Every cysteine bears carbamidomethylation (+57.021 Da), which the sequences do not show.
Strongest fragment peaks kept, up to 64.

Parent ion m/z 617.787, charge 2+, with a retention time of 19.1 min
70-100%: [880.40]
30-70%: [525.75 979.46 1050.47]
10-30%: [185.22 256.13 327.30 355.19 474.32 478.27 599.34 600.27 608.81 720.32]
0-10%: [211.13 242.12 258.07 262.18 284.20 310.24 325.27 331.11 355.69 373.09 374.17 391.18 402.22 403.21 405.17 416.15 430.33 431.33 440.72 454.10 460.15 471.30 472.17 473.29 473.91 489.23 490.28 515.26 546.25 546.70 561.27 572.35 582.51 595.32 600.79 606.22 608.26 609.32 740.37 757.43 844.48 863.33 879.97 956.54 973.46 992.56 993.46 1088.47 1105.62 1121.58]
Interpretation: IAAVCNQSEDK
How sure: almost certain
PTMs: only the fixed ones; Elemental formula: C49H83N15O20S; Calculated monoisotopic mass: 1233.5660 Da; Matched intensity: 76%; Bonds covered: 10 of 10; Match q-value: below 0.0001; Neutral mass: 1233.559 Da; Order not fixed by the main ion series: none
Assignments: 262.18 y2, 391.18 y3, 478.27 y4, 606.22 y5, 720.32 y6, 880.40 y7, 440.72 y7++, 979.46 y8, 490.28 y8++, 1050.47 y9, 525.75 y9++, 1121.58 y10, 561.27 y10++, 185.22 b2, 256.13 b3, 355.19 b4, 515.26 b5, 757.43 b7, 973.46 b9, 1088.47 b10, 863.33 y7-NH3, 740.37 b7-NH3, 327.30 a4, 608.81 prec-H2O++

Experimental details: Species of origin: Prymnesium parvum. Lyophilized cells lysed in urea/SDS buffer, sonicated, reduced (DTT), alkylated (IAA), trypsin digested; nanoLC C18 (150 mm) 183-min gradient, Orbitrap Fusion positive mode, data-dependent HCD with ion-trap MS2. Sample conditions: strain: 12B1; material: lyophilized cell pellet; extract: tryptic peptides (urea/SDS lysate). Digested with trypsin. Instrument used: Orbitrap Fusion. Fragmentation used: CID. Fragment m/z values are accurate only to about 0.5.